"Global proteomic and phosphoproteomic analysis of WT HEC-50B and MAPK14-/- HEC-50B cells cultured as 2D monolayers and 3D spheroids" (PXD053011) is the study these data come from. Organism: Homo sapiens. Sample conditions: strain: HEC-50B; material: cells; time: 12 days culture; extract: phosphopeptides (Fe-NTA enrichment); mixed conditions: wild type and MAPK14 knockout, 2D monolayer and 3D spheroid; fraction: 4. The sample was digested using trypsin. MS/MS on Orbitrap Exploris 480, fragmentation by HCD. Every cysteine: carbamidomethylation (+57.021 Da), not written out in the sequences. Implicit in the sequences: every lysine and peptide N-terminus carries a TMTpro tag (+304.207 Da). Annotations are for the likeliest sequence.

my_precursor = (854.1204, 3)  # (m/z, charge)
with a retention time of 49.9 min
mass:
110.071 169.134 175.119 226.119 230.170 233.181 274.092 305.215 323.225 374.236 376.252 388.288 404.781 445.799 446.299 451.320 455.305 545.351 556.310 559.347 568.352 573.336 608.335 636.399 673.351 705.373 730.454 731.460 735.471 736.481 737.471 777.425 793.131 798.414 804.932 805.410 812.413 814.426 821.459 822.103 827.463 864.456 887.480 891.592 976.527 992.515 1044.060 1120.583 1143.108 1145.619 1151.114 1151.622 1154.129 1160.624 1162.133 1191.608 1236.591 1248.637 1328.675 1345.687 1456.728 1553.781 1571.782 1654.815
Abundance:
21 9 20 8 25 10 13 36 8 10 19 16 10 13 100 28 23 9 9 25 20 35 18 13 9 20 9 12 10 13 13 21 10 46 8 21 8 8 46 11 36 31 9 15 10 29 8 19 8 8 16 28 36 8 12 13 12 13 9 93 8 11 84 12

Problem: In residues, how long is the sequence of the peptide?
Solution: It has 18 residues.

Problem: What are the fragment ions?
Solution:
m/z 446.30: b3-H3PO4++
m/z 1345.69: y13
m/z 1571.78: y15
m/z 821.46: precursor-H3PO4+++
m/z 305.22: tag ion
m/z 573.34: y5
m/z 864.46: y8
m/z 992.52: y9
m/z 559.35: b5-H3PO4++
m/z 777.43: y7
m/z 175.12: y1
m/z 376.25: b1
m/z 1120.58: y10
m/z 608.34: b5++
m/z 891.59: b3-H3PO4
m/z 1191.61: y11
m/z 1248.64: y12
m/z 1654.82: y16-H3PO4
m/z 1553.78: y15-H2O
m/z 404.78: b2++
m/z 673.35: y13++
m/z 556.31: y5-NH3
m/z 226.12: internal PGA
m/z 1456.73: y14-H2O
m/z 1044.06: y17-H3PO4++

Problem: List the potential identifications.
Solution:
  AKT[Phospho]PEPGAQQSGFPTLSR 99%

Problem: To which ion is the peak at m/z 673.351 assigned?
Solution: The signal at m/z 673.351 is annotated y13++: the last 13 residues (PGAQQSGFPTLSR), charge 2+.